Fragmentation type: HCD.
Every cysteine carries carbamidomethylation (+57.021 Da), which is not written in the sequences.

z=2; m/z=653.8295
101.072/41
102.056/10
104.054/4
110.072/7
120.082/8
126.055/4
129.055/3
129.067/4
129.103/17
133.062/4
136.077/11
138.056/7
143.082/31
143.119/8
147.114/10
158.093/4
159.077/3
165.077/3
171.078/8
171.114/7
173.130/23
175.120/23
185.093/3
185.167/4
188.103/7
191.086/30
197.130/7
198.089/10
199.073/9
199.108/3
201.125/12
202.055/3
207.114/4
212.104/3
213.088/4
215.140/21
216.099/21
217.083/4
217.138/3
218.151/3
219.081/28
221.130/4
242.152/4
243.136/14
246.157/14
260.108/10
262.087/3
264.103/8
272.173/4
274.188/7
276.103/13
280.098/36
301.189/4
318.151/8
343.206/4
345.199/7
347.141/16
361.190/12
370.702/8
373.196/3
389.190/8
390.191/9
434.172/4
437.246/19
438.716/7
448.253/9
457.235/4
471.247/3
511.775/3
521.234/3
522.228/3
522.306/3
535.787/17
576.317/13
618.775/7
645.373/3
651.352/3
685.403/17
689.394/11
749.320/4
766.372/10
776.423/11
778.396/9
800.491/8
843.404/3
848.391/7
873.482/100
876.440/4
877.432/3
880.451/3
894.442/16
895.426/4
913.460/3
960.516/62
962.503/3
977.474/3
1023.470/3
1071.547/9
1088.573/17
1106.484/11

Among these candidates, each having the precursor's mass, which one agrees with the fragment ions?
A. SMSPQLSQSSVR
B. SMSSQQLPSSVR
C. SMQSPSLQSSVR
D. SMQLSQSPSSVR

Option C. b and y ion matches: 7 for A, 5 for B, 14 for C and 7 for D.

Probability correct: 0.99
Peak labels:
101.072,imm. Q
104.054,imm. M
158.093,y1-NH3
175.120,y1
191.086,a2
219.081,b2
274.188,y2
343.206,y3-H2O
345.199,y6 2+
347.141,b3
434.172,b4
437.246,y8 2+
448.253,y4
535.787,y10-H2O 2+
576.317,y5
689.394,y6
776.423,y7
873.482,y8
960.516,y9
1071.547,y10-NH3
1088.573,y10